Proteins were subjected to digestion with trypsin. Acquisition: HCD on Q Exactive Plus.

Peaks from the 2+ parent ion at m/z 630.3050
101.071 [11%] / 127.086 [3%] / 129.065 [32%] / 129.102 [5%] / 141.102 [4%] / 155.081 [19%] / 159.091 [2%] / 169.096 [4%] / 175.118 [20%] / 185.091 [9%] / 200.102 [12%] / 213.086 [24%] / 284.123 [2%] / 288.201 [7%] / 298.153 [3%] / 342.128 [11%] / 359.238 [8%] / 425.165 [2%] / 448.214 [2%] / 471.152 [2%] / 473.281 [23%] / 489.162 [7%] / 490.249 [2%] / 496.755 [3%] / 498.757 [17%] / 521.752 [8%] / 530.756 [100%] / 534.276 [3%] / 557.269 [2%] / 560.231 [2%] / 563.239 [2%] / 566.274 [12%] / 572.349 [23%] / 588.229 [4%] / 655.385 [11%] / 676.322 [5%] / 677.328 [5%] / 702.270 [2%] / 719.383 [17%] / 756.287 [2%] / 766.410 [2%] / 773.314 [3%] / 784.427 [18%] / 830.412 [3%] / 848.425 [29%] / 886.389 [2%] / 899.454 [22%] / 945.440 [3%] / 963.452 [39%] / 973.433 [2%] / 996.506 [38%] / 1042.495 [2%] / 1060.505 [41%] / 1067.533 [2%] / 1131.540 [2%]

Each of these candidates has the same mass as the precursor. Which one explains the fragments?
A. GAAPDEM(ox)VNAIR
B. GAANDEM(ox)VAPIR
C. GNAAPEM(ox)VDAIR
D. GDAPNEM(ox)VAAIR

The answer is A. Compare the matched b and y ions: 14 for A, 8 for B, 3 for C and 3 for D.

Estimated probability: 99%
Assignments:
  530.756 y9^2+
  1060.505 y9
  963.452 y8
  996.506 y9-CH4SO
  129.065 b2
  848.425 y7
  213.086 internal PD
  473.281 y4
  572.349 y5
  899.454 y8-CH4SO
  175.118 y1
  784.427 y7-CH4SO
  498.757 y9-CH4SO^2+
  719.383 y6
  200.102 b3
  566.274 y10^2+
  101.071 a2
  655.385 y6-CH4SO
  342.128 internal PDE
  185.091 internal PD-CO
  359.238 y3
  521.752 y9-H2O^2+
  489.162 internal PDEM(ox)
  288.201 y2
  141.102 internal AP-CO
  588.229 internal PDEM(ox)V
  169.096 internal AP
  534.276 y10-CH4SO^2+
  830.412 y7-H2O
  945.440 y8-H2O
  284.123 internal APD
  557.269 y10-H2O^2+
  1131.540 y10
  702.270 internal PDEM(ox)VN
  1042.495 y9-H2O